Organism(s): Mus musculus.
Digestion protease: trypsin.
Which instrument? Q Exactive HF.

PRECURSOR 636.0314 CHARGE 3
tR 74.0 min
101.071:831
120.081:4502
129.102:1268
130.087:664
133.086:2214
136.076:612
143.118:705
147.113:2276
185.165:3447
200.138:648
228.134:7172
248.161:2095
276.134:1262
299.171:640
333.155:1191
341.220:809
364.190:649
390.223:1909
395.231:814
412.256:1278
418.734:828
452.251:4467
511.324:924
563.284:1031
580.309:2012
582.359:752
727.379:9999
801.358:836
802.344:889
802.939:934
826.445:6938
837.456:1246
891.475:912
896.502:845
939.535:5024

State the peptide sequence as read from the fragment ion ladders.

The precursor's neutral mass is 1905.072 Da, given m/z 636.0314 and charge 3+.

y series, read from the C-terminus, starting from water plus a proton (19.018):
y1 147.113: +128.095 = K
y2 248.161: +101.048 = T
y3 395.231: +147.070 = F
y4 452.251: +57.020 = G
y5 580.309: +128.058 = Q
y6 727.379: +147.070 = F
y7 826.445: +99.066 = V
y8 939.535: +113.090 = L/I
Interval from the last y ion to the full peptide (MH+): 966.54 = a stretch of undetermined residues

b ladder, starting at 1.007 for a proton, read from the N-terminus:
b2 228.134: +227.127 = a gap that may be A + R, or L/I + N, or Q + V (this step gives no order)
b3 341.220: +113.086 = L/I
b4 412.256: +71.036 = A
b5 511.324: +99.068 = V
b6 582.359: +71.035 = A

Joining the ladders at b 582.359 and y 939.535: 385.19 = a stretch of undetermined residues

So far the sequence reads <227.127>LAVA<385.19>LVFQGFTK, with masses in place of the unread parts. L stands for leucine or isoleucine, which have the same mass.

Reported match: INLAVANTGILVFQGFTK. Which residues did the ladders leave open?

The gap of 227.127 is IN, calculated 227.127.
The gap of 385.19 is NTGI, calculated 385.196.
Peptide mass: 1905.072 Da (calculated).

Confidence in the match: 99%
Peak labels: 101.071 imm(Q), 120.081 imm(F), 129.102 y1-18, 130.087 y1-17, 147.113 y1, 200.138 a2, 228.134 b2, 248.161 y2, 276.134 int(FQ), 299.171 int(NLA), 333.155 int(FQG), 341.220 b3, 364.190 y6^2, 395.231 y3, 412.256 b4, 452.251 y4, 511.324 b5, 563.284 y5-17, 580.309 y5, 582.359 b6, 727.379 y6, 826.445 y7, 837.456 b9-17, 939.535 y8